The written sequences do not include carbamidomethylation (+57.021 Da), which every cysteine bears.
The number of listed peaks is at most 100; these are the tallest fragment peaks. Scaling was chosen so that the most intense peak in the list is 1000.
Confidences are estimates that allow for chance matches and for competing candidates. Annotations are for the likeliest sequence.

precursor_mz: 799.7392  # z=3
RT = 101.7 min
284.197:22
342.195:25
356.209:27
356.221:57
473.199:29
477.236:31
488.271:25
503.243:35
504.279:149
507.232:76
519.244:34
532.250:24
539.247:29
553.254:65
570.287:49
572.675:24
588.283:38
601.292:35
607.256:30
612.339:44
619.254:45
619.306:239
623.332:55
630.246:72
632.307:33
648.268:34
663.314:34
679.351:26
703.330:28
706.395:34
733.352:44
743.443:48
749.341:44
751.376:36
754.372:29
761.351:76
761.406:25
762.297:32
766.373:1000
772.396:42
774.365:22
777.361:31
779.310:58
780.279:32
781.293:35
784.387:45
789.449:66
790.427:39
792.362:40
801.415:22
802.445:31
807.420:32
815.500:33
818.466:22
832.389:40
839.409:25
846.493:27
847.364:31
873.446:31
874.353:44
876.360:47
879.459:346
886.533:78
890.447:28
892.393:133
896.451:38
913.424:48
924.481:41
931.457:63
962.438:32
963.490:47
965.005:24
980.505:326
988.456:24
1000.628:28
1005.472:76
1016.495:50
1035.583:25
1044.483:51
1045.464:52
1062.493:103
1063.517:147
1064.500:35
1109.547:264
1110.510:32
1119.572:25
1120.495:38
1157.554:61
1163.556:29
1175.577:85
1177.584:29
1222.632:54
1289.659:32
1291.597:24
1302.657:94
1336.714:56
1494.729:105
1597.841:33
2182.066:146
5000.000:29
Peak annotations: y5 at 504.279; y6 at 619.306; y7 at 766.373; y8 at 879.459; y9 at 980.505; y10 at 1109.547; y11 at 1222.632; y14^2+ at 807.420; b3 at 284.197; b6 at 570.287; b8 at 784.387; b9 at 931.457; b10 at 1062.493; b11 at 1175.577; y6-H2O at 601.292; y7-NH3 at 749.341; b10-H2O at 1044.483; b10-NH3 at 1045.464; internal-LIE at 356.221; internal-TIFD at 477.236
Best hit: GLIDGNVDFMLIETIFDTANAK
Confidence in the match: secure, 99%
PTMs: none
Chemical formula: C107H169N25O35S
Explained intensity: 47%
Bonds covered: 12 of 21
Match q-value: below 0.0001
Residues whose order the peaks leave open: G1-I3, D4-N6, V7-D8, T18-K22

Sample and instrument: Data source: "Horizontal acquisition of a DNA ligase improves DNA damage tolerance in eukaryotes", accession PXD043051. This sample is of Adineta vaga origin. Experimental condition: material: whole animal soluble protein extract. Enzymatic digestion was performed using trypsin. Note that the instrument was timsTOF Pro.